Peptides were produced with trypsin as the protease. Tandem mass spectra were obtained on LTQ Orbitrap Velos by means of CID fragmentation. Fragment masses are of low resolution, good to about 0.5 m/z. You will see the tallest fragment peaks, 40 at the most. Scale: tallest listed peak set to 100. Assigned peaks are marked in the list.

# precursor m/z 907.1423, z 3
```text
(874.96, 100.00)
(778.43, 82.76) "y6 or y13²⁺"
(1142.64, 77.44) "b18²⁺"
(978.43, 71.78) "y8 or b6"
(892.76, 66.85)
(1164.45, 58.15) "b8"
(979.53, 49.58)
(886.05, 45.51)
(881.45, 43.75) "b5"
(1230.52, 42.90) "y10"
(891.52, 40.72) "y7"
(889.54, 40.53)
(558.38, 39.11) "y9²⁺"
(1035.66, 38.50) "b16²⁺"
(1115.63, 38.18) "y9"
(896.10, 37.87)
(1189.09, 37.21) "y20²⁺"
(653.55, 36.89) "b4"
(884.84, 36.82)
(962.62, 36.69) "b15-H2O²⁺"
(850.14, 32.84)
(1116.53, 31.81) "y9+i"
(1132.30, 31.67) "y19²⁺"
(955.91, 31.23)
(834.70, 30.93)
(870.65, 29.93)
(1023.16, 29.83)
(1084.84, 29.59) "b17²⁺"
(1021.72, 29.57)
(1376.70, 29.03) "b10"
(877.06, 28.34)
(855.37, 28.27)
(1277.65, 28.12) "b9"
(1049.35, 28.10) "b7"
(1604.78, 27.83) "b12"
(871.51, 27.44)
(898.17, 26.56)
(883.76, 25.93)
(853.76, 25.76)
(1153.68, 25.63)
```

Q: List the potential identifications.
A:
1. [+229.1629]-INPVC[+125.0477]PADLVIDHSIQVDFNR	99%

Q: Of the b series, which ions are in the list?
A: b4, b5, b7, b8, b9, b10, b12, b16, b17 and b18.

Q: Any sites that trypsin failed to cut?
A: The peptide contains none.